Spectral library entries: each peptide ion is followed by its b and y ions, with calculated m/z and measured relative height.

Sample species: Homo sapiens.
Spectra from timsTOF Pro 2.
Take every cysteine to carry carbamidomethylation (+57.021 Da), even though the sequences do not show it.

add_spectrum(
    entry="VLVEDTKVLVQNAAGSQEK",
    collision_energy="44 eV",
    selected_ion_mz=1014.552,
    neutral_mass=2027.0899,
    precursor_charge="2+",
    mass=[548.267, 657.345, 785.440, 804.385, 884.509, 932.443, 997.593, 1031.512, 1096.661, 1144.596, 1224.720, 1243.664],
    relInt=[68.1, 31.9, 41.8, 70.9, 100.0, 30.5, 63.8, 83.7, 36.2, 19.2, 27.0, 9.9],
    assignment=["y5", "b6", "b7", "y8", "b8", "y9", "b9", "y10", "b10", "y11", "b11", "y12"]
)

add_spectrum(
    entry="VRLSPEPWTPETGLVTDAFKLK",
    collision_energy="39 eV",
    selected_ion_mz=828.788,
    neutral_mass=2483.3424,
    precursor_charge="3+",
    mass=[260.197, 461.274, 483.264, 533.788, 535.360, 546.327, 596.850, 606.397, 682.388, 697.359, 709.898, 721.424, 760.422, 779.441, 782.412, 822.472, 831.946, 901.988, 921.540, 939.983, 965.520, 966.509, 1034.625, 1049.036, 1058.552, 1066.568, 1091.646, 1169.626, 1192.694, 1292.663, 1418.789, 1450.733, 1563.817],
    relInt=[28.1, 54.5, 56.3, 58.9, 8.7, 100.0, 48.5, 32.5, 40.3, 75.8, 70.1, 67.5, 47.6, 17.3, 39.4, 32.9, 12.5, 30.3, 10.4, 3.9, 38.5, 15.1, 19.5, 38.1, 24.2, 30.3, 28.6, 3.9, 16.0, 18.2, 25.1, 15.6, 20.8],
    assignment=["y2", "y8++", "b8++", "b9++", "y4", "y10++", "y11++", "y5", "b6", "b12++", "y13++", "y6", "y14++", "b7", "b14++", "y7", "b15++", "y16++", "y8", "b17++", "b8", "y17++", "y9", "b19++", "y19++", "b9", "y10", "b21++", "y11", "b11", "y13", "b13", "b14"]
)

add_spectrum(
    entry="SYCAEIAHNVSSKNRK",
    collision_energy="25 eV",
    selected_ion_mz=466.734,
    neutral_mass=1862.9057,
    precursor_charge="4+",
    mass=[251.103, 360.212, 409.746, 411.133, 417.257, 466.767, 535.297, 545.352, 570.815, 611.213, 627.357, 632.384, 691.879, 719.416, 724.297, 727.397, 807.412, 818.484, 932.527, 1069.586, 1140.623],
    relInt=[16.6, 28.2, 24.0, 19.6, 21.7, 81.6, 50.6, 12.1, 74.1, 16.6, 41.7, 24.2, 100.0, 66.2, 17.9, 77.8, 5.8, 30.8, 52.4, 4.2, 9.1],
    assignment=["b2", "y6++", "y7++", "b3", "y3", "y8++", "y9++", "y4", "y10++", "b5", "y11++", "y5", "y12++", "y6", "b6", "y13++", "y14++", "y7", "y8", "y9", "y10"]
)

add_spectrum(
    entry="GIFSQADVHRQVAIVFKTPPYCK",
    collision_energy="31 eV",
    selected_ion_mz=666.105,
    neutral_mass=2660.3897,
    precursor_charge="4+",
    mass=[307.143, 318.181, 332.660, 470.207, 567.260, 620.315, 662.360, 664.312, 705.368, 719.336, 761.910, 765.360, 811.444, 884.978, 893.455, 922.504, 949.026, 972.038, 999.550, 1040.523, 1065.070, 1139.592, 1252.676, 1323.713],
    relInt=[60.1, 33.3, 48.0, 25.2, 32.3, 69.7, 100.0, 55.6, 81.3, 49.0, 40.9, 56.1, 42.9, 45.5, 28.8, 62.6, 25.2, 28.3, 70.7, 43.9, 26.8, 16.7, 23.7, 21.2],
    assignment=["y2", "b3", "y5++", "y3", "y4", "b11++", "y11++", "y5", "b13++", "b7", "b14++", "y6", "b15++", "b16++", "y7", "y15++", "b17++", "y16++", "b18++", "y8", "y18++", "y9", "y10", "y11"]
)

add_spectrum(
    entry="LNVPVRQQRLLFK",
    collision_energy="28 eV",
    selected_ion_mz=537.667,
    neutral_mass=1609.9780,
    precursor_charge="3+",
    mass=[228.134, 327.203, 520.349, 642.899, 692.433, 732.944, 749.454, 804.509],
    relInt=[36.6, 31.5, 22.4, 50.5, 92.9, 34.6, 100.0, 27.5],
    assignment=["b2", "b3", "y4", "y10++", "y11++", "b12++", "y12++", "y6"]
)

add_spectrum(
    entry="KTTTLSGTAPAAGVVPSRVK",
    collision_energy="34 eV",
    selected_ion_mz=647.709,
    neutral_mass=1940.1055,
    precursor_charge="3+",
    mass=[293.687, 331.198, 343.221, 432.245, 456.785, 479.764, 489.314, 515.282, 540.830, 545.329, 550.801, 579.312, 586.367, 632.361, 685.436, 689.383, 698.899, 784.504, 790.430, 841.525, 856.489, 861.468, 912.562, 983.600, 1029.557, 1080.652, 1100.595, 1151.690, 1157.616, 1256.684, 1309.759],
    relInt=[67.8, 19.4, 46.7, 31.5, 70.6, 42.9, 39.1, 8.0, 48.1, 34.3, 18.7, 40.8, 100.0, 19.4, 42.6, 15.6, 42.9, 19.4, 26.6, 27.3, 38.7, 59.5, 16.3, 29.1, 38.4, 14.9, 36.7, 20.4, 13.8, 27.7, 20.4],
    assignment=["y5++", "b3", "y6++", "b4", "y9++", "b10++", "y4", "b11++", "y11++", "b5", "b12++", "b13++", "y5", "b6", "y6", "b7", "y15++", "y7", "b8", "y8", "y18++", "b9", "y9", "y10", "b11", "y11", "b12", "y12", "b13", "b14", "y14"]
)

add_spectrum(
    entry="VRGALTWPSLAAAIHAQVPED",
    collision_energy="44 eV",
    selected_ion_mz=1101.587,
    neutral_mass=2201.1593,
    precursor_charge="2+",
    mass=[360.140, 384.235, 658.304, 784.446, 795.363, 908.447, 968.531, 1081.615, 1407.811, 1418.727],
    relInt=[99.0, 60.8, 100.0, 66.7, 61.8, 74.5, 91.2, 60.8, 44.1, 23.5],
    assignment=["y3", "b4", "y6", "b7", "y7", "y8", "b9", "b10", "b14", "y14"]
)

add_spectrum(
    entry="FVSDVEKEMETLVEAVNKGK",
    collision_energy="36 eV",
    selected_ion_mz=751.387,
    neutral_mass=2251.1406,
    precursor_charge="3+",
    mass=[247.144, 334.176, 422.748, 446.272, 449.203, 479.290, 545.341, 548.271, 597.771, 616.378, 648.295, 677.314, 745.420, 754.371, 805.409, 844.489, 852.945, 854.411, 902.480, 934.452, 957.573, 959.993, 1003.509, 1053.043, 1058.620, 1194.535, 1295.582, 1318.703, 1408.667, 1447.746],
    relInt=[32.5, 31.1, 31.6, 40.6, 38.2, 48.1, 34.0, 42.9, 40.1, 75.9, 43.9, 31.1, 100.0, 41.5, 34.4, 46.2, 59.9, 69.8, 61.8, 37.3, 46.7, 71.7, 61.3, 26.9, 25.0, 27.8, 15.6, 26.9, 19.3, 15.1],
    assignment=["b2", "b3", "y8++", "y4", "b4", "y9++", "y5", "b5", "b10++", "y6", "b11++", "b6", "y7", "b13++", "b7", "y8", "y15++", "b15++", "y16++", "b8", "y9", "y17++", "y18++", "y19++", "y10", "b10", "b11", "y12", "b12", "y13"]
)

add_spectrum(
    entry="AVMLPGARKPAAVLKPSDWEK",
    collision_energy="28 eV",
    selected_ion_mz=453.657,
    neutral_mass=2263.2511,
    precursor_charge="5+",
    mass=[381.177, 462.235, 551.301, 569.312, 577.262, 664.294, 752.463, 761.346, 889.441, 925.518, 1172.631],
    relInt=[45.2, 50.3, 41.7, 22.8, 37.6, 43.1, 25.9, 100.0, 32.1, 31.4, 19.3],
    assignment=["y6++", "y3", "y9++", "b6", "y4", "y5", "b15++", "y6", "y7", "y17++", "y10"]
)

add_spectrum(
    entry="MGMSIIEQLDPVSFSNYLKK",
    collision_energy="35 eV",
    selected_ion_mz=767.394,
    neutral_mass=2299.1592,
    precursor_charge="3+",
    mass=[407.142, 520.226, 591.830, 665.398, 705.885, 752.430, 834.436, 890.411, 890.978, 947.520, 986.531, 991.036, 1056.556, 1085.067, 1085.599, 1118.522, 1182.652, 1297.679],
    relInt=[43.6, 67.1, 100.0, 36.4, 79.3, 62.8, 58.6, 90.7, 55.7, 55.0, 64.3, 40.0, 44.3, 62.2, 55.7, 56.4, 25.0, 22.1],
    assignment=["b4", "b5", "y10++", "y5", "y12++", "y6", "y14++", "b8", "y15++", "y16++", "y8", "y17++", "y18++", "y19++", "y9", "b10", "y10", "y11"]
)

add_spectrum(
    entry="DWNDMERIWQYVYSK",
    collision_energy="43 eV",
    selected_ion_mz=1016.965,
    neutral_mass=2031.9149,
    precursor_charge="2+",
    mass=[397.208, 496.277, 659.340, 787.398, 973.478, 1060.452, 1086.562, 1242.663, 1246.531],
    relInt=[51.6, 54.0, 7.9, 79.3, 35.7, 54.0, 100.0, 94.4, 47.6],
    assignment=["y3", "y4", "y5", "y6", "y7", "b8", "y8", "y9", "b9"]
)

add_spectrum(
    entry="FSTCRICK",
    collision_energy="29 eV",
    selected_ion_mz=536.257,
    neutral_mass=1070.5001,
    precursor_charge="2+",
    mass=[235.108, 307.143, 420.228, 576.329, 652.287, 736.359, 765.371, 837.407, 924.439, 925.402],
    relInt=[52.5, 61.2, 34.4, 41.3, 44.4, 14.4, 42.5, 45.0, 100.0, 46.9],
    assignment=["b2", "y2", "y3", "y4", "b5", "y5", "b6", "y6", "y7", "b7"]
)